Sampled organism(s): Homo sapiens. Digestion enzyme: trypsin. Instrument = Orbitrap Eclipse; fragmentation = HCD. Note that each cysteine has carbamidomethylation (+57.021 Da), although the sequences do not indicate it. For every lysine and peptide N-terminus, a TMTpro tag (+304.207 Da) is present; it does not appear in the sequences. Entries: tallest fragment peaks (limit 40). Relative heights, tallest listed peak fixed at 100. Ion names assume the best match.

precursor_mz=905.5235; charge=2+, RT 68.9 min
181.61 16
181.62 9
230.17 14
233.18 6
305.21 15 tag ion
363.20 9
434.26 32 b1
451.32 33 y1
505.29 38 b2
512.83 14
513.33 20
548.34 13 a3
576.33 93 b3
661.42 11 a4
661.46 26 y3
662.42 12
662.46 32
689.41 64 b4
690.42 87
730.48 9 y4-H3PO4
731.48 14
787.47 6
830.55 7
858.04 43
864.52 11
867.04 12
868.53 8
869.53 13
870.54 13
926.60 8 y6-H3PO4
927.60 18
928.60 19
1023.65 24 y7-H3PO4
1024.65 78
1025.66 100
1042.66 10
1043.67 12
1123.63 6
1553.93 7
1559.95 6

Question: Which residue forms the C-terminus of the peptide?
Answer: K, lysine.

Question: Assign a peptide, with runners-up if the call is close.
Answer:
  EAALPPVS[+79.9663]PLK 99%

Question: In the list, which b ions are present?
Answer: b1, b2, b3 and b4.

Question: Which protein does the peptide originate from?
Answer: Eukaryotic translation initiation factor 4 gamma 1 (EIF4G1, Q04637), residues 1224 to 1234.

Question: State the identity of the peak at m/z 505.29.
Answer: The peak at m/z 505.29 is assigned to b2, which represents the first 2 residues (EA), charge 1+.

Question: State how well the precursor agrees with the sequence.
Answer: The m/z should be 905.5222 in theory, so the error is +1.4 ppm.